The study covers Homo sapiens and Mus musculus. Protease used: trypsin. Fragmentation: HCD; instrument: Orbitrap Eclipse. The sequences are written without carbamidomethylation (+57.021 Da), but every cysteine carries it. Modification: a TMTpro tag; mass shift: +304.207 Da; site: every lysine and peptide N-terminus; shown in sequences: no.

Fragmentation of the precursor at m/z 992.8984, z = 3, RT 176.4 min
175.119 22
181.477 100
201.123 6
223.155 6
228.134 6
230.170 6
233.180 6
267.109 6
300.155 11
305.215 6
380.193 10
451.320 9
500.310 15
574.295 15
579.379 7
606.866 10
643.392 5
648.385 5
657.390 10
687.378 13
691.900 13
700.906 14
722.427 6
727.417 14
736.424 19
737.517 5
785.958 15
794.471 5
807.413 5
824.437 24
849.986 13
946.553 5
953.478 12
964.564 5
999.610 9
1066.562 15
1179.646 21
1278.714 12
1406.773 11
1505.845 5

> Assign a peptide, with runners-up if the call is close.
KFDVNTSAVQVLIEHIGNLDR
Certainty: high

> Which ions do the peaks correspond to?
175.119 [y1], 228.134 [internal VQ], 267.109 [internal EH], 305.215 [tag ion], 380.193 [internal IEH], 500.310 [b3++], 574.295 [y5], 606.866 [b5++], 648.385 [b6-H2O++], 657.390 [b6++], 687.378 [y6], 691.900 [b7-H2O++], 700.906 [b7++], 727.417 [b8-H2O++], 736.424 [b8++], 737.517 [b1], 785.958 [b9++], 807.413 [y7-NH3], 824.437 [y7], 849.986 [b10++], 953.478 [y8], 999.610 [b3], 1066.562 [y9], 1179.646 [y10], 1278.714 [y11], 1406.773 [y12], 1505.845 [y13]

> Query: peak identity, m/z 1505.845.
At m/z 1505.845: y13, corresponding to the last 13 residues (VQVLIEHIGNLDR), charge 1+.

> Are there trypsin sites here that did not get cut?
Total missed: 1 (after K1).